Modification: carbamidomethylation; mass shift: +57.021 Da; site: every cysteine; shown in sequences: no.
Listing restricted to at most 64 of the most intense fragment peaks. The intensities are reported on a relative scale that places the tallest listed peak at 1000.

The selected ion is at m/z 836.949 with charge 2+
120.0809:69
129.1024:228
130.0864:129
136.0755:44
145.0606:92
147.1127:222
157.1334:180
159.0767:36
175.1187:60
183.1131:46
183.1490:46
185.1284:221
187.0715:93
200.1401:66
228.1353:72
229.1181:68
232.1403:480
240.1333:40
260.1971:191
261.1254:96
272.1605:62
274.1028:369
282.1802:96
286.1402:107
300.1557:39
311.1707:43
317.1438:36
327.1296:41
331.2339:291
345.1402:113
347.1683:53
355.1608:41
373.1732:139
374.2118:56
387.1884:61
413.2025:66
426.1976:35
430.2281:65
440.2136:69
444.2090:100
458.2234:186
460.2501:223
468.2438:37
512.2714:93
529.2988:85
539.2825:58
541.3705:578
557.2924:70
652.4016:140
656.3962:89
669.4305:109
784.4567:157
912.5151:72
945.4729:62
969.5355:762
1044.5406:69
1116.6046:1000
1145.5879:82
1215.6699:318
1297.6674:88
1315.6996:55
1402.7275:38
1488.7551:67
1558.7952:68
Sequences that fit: {"LASGEVFGQDQPIALK": "confident"}
Mods: none
Bonds covered: 12 of 15
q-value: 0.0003
Organism: Brachypodium distachyon
Observed mass: 1671.883 Da
Identified fragments:
120.0809 → immonium F
129.1024 → y1-18
130.0864 → y1-17
145.0606 → internal SG
147.1127 → y1
157.1334 → a2
159.0767 → internal AS
185.1284 → b2
187.0715 → internal GE
229.1181 → internal EV
260.1971 → y2
272.1605 → b3
274.1028 → internal SGE
282.1802 → internal PIA
286.1402 → internal GEV
311.1707 → b4-18
331.2339 → y3
345.1402 → internal ASGE
373.1732 → internal SGEV
430.2281 → a5
440.2136 → b5-18
458.2234 → b5
529.2988 → a6
539.2825 → b6-18
541.3705 → y5
557.2924 → b6
652.4016 → y6-17
669.4305 → y6
784.4567 → y7
912.5151 → y8
969.5355 → y9
1116.6046 → y10
1215.6699 → y11

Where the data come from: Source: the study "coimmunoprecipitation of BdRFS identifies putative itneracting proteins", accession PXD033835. Source species: Brachypodium distachyon. Conditions of this sample: material: leaf; health: healthy; extract: co-immunoprecipitation eluate, in-gel trypsin digest. Proteins were subjected to digestion with trypsin. Instrument = Q Exactive HF. Peaks come from MaxQuant's processed lists, in which most multiply charged fragments are given as 1+.